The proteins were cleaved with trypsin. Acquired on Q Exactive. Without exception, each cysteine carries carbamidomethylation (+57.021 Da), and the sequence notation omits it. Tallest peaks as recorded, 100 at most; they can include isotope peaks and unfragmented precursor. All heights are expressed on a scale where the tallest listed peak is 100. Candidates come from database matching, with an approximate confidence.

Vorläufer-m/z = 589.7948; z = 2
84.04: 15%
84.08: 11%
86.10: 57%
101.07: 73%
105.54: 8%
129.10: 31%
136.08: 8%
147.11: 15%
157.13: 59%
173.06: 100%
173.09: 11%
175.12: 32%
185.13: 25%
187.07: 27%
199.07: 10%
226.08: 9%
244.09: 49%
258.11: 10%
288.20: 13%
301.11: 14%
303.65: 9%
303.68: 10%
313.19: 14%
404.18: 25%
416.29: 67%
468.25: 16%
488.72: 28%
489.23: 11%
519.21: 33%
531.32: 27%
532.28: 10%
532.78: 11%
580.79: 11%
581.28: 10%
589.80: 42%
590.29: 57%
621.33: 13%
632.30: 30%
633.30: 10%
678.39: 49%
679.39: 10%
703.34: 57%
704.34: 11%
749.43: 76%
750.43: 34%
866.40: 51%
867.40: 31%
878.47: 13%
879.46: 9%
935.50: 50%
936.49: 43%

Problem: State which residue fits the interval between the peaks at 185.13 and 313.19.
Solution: The observed gap, 128.06, agrees with the residue mass of glutamine (Q), 128.06.

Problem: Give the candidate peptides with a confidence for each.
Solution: {"AIQYAIDNDR": "99%"}

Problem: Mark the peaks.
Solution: 84.04 Q-NH3 immonium, 86.10 L/I immonium, 101.07 Q immonium, 136.08 Y immonium, 157.13 a2, 175.12 y1, 185.13 b2, 313.19 b3, 404.18 y3, 488.72 y8-H2O^2, 489.23 y8-H2O^2 iso1, 519.21 y4, 580.79 prec-H2O^2, 581.28 prec-NH3^2, 632.30 y5, 633.30 y5 iso1, 703.34 y6, 704.34 y6 iso1, 866.40 y7

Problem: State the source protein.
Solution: Isocitrate dehydrogenase [NADP] (VL15_38600, A0A0J5VW45, Burkholderia cepacia), residues 215 to 224 (other genes whose proteins hold it: 8).

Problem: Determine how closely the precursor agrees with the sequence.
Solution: Theory gives m/z 589.7937; the error is then +1.9 ppm.

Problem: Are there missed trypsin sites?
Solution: No.

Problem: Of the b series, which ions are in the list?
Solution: b2 and b3.